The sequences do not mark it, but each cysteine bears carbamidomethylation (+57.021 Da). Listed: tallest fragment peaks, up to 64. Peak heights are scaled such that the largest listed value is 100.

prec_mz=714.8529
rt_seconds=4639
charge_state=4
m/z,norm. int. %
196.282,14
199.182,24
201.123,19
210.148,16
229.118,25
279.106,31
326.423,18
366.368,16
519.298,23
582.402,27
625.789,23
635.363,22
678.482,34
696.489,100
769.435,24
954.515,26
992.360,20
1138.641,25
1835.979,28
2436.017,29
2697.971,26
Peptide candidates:
#1 LADIDKDGMLDTDEWALANHLMQIK	60%
#2 another sequence or form	40%
Measured neutral mass: 2855.382 Da
Peak assignments: y4 at 519.298, y6 at 769.435, y8 at 954.515, y10 at 1138.641

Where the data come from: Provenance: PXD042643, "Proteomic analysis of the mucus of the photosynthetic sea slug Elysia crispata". This one is from Elysia crispata. Recorded for this sample: material: mucus; time: adult. The enzyme used for digestion was trypsin. Mass spectrometer Q Exactive, fragmentation HCD.